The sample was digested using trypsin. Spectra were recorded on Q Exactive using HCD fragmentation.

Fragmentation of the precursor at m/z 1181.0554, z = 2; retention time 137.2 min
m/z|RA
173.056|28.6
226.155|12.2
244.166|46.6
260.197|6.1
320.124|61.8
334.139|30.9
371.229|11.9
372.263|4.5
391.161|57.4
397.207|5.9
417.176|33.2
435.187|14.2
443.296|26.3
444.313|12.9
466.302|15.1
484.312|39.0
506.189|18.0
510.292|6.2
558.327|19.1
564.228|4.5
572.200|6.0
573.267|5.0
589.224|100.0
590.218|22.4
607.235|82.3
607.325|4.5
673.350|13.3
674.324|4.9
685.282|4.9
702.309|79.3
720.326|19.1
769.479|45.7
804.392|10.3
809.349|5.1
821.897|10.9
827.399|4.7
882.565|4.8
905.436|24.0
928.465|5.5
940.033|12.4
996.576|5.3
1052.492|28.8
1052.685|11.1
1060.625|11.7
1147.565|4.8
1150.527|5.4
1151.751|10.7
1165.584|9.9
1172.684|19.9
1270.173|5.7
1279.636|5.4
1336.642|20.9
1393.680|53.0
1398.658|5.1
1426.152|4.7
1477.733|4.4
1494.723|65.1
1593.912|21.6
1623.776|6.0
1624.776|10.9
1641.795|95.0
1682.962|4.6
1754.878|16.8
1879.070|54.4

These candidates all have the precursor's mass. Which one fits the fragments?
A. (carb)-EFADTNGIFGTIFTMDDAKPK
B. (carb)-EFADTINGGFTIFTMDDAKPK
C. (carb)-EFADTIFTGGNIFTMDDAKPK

Best fit: C
In terms of matched b and y ions, the counts are 16 for A, 18 for B and 21 for C.

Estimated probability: 90%
Fragment matches: 244.166 = y2 +PK, 372.263 = y3 +K, 443.296 = y4 +A, 558.327 = y5 +D, 673.350 = y6 +D, 804.392 = y7 +M, 905.436 = y8 +T, 1165.584 = y10 +IF, 1279.636 = y11 +N, 1336.642 = y12 +G, 1393.680 = y13 +G, 1494.723 = y14 +T, 1641.795 = y15 +F, 1754.878 = y16 +I, 928.465 = y17++ +T, 173.056 = b1 +(carb)-E, 320.124 = b2 +F, 391.161 = b3 +A, 506.189 = b4 +D, 607.235 = b5 +T, 720.326 = b6 +I, 226.155 = y2-H2O, 1623.776 = y15-H2O, 1624.776 = y15-NH3, 589.224 = b5-H2O, 702.309 = b6-H2O, 334.139 = internal FAD, 435.187 = internal FADT